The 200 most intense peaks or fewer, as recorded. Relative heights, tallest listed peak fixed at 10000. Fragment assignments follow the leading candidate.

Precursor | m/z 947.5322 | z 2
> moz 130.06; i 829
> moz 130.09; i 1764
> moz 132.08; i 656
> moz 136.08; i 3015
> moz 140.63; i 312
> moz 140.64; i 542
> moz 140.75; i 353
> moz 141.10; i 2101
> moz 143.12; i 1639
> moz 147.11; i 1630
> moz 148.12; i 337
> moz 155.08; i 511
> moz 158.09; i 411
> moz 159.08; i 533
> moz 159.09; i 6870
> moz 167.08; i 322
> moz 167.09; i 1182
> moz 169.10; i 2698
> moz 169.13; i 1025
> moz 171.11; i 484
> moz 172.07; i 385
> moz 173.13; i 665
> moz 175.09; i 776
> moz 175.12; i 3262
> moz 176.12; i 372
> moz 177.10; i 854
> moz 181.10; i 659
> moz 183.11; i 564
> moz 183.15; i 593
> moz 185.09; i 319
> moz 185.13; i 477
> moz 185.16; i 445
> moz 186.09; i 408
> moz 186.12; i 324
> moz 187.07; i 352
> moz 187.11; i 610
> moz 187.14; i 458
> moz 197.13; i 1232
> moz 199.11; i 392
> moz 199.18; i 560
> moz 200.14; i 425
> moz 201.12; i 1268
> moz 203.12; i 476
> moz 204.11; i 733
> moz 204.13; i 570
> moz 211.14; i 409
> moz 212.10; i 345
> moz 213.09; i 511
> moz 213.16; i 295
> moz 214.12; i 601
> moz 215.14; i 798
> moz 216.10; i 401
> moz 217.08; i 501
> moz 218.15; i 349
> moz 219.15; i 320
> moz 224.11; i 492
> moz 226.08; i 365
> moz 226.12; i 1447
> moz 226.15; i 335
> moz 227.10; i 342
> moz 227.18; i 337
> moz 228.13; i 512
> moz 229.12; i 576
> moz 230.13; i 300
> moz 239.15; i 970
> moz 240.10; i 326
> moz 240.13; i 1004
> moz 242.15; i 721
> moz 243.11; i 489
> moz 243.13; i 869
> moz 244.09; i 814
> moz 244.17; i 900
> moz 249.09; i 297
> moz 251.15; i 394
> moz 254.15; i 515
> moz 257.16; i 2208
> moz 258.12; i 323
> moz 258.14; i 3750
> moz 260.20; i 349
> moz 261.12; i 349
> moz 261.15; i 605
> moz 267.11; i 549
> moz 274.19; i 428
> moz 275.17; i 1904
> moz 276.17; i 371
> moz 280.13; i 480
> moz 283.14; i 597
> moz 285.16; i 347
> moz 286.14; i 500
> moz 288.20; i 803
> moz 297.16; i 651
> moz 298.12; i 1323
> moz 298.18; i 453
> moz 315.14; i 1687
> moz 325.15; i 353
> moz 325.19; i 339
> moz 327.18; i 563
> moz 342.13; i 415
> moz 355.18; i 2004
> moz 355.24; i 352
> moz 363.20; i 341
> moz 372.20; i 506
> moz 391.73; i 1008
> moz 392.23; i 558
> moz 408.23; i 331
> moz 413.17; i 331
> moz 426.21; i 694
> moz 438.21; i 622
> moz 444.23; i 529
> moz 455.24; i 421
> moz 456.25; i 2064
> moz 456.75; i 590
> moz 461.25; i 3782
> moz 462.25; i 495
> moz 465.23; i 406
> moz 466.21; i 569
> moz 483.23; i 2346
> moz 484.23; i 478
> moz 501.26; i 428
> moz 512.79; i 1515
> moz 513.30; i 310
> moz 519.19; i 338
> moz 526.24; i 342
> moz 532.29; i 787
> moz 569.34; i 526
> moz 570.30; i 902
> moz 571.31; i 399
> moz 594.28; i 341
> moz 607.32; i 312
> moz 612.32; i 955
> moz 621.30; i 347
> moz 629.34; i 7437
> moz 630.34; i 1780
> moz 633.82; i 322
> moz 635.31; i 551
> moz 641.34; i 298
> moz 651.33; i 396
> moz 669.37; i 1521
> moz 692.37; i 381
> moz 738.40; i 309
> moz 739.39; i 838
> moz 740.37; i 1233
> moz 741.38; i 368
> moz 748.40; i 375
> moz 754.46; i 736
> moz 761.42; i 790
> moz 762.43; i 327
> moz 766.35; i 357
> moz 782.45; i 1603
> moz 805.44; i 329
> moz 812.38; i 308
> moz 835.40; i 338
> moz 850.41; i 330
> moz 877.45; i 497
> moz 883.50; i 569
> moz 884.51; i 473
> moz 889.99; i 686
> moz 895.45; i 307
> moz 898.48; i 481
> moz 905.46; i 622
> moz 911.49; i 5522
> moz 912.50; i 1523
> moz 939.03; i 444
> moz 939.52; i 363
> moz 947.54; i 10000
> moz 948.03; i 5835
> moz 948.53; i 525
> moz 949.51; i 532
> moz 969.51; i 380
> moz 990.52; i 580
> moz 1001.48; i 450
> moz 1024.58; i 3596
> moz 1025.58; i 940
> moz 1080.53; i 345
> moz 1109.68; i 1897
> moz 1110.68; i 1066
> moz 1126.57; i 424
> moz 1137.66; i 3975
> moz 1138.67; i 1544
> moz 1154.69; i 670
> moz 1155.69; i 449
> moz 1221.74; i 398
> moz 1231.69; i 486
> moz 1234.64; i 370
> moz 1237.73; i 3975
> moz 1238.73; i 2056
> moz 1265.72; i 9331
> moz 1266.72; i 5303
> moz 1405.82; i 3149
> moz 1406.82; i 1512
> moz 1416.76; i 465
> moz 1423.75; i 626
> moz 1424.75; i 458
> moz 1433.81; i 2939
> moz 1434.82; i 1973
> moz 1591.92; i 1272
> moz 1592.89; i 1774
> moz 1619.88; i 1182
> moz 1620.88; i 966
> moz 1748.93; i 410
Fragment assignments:
147.11 → y1
275.17 → y2
461.25 → y3
532.29 → y4
629.34 → y5
570.30 → b4
669.37 → b5
782.45 → b6
911.49 → b7
456.25 → b7²⁺
1024.58 → b8
512.79 → b8²⁺
1137.66 → b9
569.34 → b9²⁺
1265.72 → b10
1433.81 → b12
1619.88 → b13
130.09 → y1-NH3
257.16 → y2-H2O
258.14 → y2-NH3
444.23 → y3-NH3
612.32 → y5-NH3
740.37 → y6-NH3
754.46 → a6
883.50 → a7
1237.73 → a10
1405.82 → a12
939.03 → precursor-NH3²⁺
141.10 → PA-CO internal
169.10 → PA internal
185.16 → VI-CO internal
199.18 → LL-CO internal
200.14 → LN-CO internal
201.12 → EV-CO internal
213.16 → VI internal
215.14 → IE-CO internal
216.10 → NE-CO internal
226.08 → NE-H2O internal
226.12 → QP internal
227.18 → LL internal
228.13 → LN internal
229.12 → EV internal
230.13 → AW-CO internal
242.15 → LQ internal
243.13 → IE internal
244.09 → NE internal
258.12 → AW internal
297.16 → QPA internal
315.14 → WQ internal
355.18 → PAW internal
483.23 → QPAW internal
159.09 → Imm-W
148.12 → y1 iso1
456.75 → b7²⁺ iso1
462.25 → y3 iso1
513.30 → b8²⁺ iso1
571.31 → b4 iso1
630.34 → y5 iso1
741.38 → y6-NH3 iso1
884.51 → a7 iso1
912.50 → b7 iso1
1025.58 → b8 iso1
1138.67 → b9 iso1
1238.73 → a10 iso1
1266.72 → b10 iso1
1406.82 → a12 iso1
1434.82 → b12 iso1
1620.88 → b13 iso1
Hits: {"(+57.02)-RLNEVIELLQPAWQK": "speculative, 30%", "RLNE(+57.02)VIELLQPAWQK": "speculative, 15%"}
The fragments leave the site open.

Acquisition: Species: Escherichia coli. Enzyme used for proteolysis: trypsin. Instrument used: Q Exactive. Fragmentation used: HCD.